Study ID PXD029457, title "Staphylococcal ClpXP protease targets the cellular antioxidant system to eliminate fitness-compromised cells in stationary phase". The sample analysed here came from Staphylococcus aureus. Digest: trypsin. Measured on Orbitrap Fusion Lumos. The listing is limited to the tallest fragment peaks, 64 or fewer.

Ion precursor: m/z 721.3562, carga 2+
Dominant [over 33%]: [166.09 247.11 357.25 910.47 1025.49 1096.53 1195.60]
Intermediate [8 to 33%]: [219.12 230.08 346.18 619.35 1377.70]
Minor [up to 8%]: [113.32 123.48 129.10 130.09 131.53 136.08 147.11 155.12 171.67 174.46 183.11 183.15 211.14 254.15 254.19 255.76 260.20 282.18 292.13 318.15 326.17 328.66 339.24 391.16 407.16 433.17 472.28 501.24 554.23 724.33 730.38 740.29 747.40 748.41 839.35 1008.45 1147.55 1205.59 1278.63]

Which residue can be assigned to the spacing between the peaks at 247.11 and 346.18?
Between the peaks lies a gap of 99.07, matching valine (V), for which the residue mass is 99.07.

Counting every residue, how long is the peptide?
12 residues.

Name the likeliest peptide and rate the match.
- VM(ox)VADYQFDPLK (99%)

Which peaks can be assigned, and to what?
  1195.60 y10
  1096.53 y9
  247.11 b2
  357.25 y3
  1025.49 y8
  910.47 y7
  346.18 b3
  619.35 y5
  219.12 a2
  472.28 y4
  183.11 b2-CH4SO
  747.40 y6
  147.11 y1
  1278.63 y11-CH4SO
  292.13 internal-YQ
  260.20 y2
  211.14 internal-PL
  318.15 internal-M(ox)VA
  407.16 internal-DYQ
  554.23 internal-DYQF
  183.15 internal-PL-CO
  282.18 b3-CH4SO
  433.17 internal-M(ox)VAD
  129.10 y1-H2O
  136.08 imm. Y
  339.24 y3-H2O
  391.16 internal-QFD
  326.17 internal-DPL
  130.09 y1-NH3

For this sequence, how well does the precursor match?
Compared with the calculated m/z (721.3552), the error amounts to +1.3 ppm.

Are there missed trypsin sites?
It has none.

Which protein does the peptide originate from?
Large ribosomal subunit protein bL25 (rplY, Q99WA2), residues 72 to 83.

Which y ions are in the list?
y1, y2, y3, y4, y5, y6, y7, y8, y9 and y10.